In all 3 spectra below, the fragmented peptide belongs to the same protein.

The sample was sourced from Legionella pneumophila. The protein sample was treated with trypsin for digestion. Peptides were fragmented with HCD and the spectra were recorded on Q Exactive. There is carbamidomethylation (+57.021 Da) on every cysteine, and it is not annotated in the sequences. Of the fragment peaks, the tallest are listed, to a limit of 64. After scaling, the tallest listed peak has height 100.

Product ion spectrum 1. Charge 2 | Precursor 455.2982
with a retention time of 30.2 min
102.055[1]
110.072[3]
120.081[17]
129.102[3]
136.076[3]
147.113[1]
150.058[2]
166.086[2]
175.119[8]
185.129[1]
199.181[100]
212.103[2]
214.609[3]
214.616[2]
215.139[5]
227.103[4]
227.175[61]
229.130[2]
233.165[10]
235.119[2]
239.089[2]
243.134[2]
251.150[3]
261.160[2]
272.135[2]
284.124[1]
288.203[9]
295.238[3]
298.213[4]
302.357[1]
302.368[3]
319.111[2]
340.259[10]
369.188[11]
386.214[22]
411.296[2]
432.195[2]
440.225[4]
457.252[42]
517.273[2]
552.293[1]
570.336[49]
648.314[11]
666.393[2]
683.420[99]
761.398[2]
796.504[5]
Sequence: LILLAPNR
Certainty: 99%
Annotated peaks:
175.12  y1
386.21  y3
457.25  y4
229.13  y4^2
570.34  y5
683.42  y6
796.50  y7
227.18  b2
340.26  b3
272.14  y2-NH3
369.19  y3-NH3
440.23  y4-NH3
666.39  y6-NH3
199.18  a2
185.13  internal LA
212.10  internal PN
298.21  internal LLA
411.30  internal ILLA

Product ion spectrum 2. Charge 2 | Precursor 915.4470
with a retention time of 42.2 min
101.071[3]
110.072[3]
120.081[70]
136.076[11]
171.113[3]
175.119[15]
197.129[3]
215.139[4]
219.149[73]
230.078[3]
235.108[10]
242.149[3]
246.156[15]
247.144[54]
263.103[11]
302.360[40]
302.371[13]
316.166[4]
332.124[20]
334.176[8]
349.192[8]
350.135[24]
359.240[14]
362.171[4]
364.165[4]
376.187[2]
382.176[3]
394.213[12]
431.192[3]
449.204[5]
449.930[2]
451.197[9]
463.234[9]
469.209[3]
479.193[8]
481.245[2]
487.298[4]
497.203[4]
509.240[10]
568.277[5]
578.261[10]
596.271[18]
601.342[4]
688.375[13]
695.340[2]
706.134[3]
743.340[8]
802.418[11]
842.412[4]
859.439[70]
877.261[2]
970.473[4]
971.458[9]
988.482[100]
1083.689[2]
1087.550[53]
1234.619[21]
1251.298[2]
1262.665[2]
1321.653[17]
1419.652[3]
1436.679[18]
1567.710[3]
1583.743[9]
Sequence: FVFDSFVEGNSNQLAR
Certainty: 99%
Annotated peaks:
175.12  y1
246.16  y2
359.24  y3
487.30  y4
601.34  y5
688.38  y6
802.42  y7
859.44  y8
988.48  y9
1087.55  y10
1234.62  y11
1321.65  y12
1436.68  y13
1583.74  y14
247.14  b2
394.21  b3
509.24  b4
596.27  b5
743.34  b6
842.41  b7
971.46  b8
970.47  y9-H2O
1419.65  y13-NH3
578.26  b5-H2O
1567.71  b14-NH3
219.15  a2
481.25  a4
568.28  a5
235.11  internal SF
242.15  internal QL
263.10  internal FD
316.17  internal SFV-H2O
332.12  internal FDS-H2O
334.18  internal SFV
350.14  internal FDS
362.17  internal VFD
376.19  internal FVE
449.20  internal VFDS
497.20  internal FDSF
101.07  imm(Q)
120.08  imm(F)

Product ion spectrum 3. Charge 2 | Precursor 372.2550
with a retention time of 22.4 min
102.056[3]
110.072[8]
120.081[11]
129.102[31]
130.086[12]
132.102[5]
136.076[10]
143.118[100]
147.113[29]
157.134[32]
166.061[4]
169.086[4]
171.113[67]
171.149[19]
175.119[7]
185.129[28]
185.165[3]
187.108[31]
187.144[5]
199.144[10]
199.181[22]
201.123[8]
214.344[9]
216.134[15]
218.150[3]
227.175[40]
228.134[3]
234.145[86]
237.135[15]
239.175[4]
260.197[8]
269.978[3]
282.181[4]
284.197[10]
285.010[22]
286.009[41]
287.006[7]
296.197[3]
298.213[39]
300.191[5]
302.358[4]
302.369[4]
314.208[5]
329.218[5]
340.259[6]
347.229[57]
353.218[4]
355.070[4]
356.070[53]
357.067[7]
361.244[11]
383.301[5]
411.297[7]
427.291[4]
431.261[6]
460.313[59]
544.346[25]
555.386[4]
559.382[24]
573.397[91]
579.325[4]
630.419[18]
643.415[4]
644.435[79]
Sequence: VAILISK
Certainty: 99%
Annotated peaks:
147.11  y1
234.15  y2
347.23  y3
460.31  y4
573.40  y5
644.44  y6
171.11  b2
284.20  b3
129.10  y1-H2O
130.09  y1-NH3
216.13  y2-H2O
329.22  y3-H2O
555.39  y5-H2O
314.21  y6-NH3^2
143.12  a2
157.13  internal AI-CO
185.13  internal AI
199.18  internal IL-CO
201.12  internal IS
227.18  internal IL
298.21  internal AIL
340.26  internal ILI
411.30  internal AILI
427.29  internal ILIS

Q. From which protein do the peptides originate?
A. Chromosomal replication initiator protein DnaA (dnaA, Q5ZZK8).

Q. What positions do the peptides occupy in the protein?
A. LILLAPNR (38-45), FVFDSFVEGNSNQLAR (121-136), VAILISK (288-294).

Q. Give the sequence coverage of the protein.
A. The coverage comes to 31 of 452 residues, or 7%.